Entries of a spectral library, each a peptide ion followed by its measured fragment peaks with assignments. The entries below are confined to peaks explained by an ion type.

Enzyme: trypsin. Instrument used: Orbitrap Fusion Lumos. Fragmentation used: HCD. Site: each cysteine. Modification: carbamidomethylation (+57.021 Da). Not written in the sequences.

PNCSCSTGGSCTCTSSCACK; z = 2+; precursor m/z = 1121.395
129.103 27 y1-18
133.043 36 immonium C(cam)
147.113 24 y1
212.104 93 b2
289.134 20 y2-18
307.145 100 y2
344.140 32 a3
372.135 62 b3
378.181 47 y3
459.167 23 b4
538.213 54 y4
619.198 22 b5
625.245 64 y5
712.280 75 y6
813.329 60 y7
973.358 56 y8
1074.404 46 y9
1234.436 24 y10
1321.459 26 y11
1378.491 45 y12
1435.509 70 y13
1536.559 36 y14
1623.585 36 y15
Chance of being right: 99%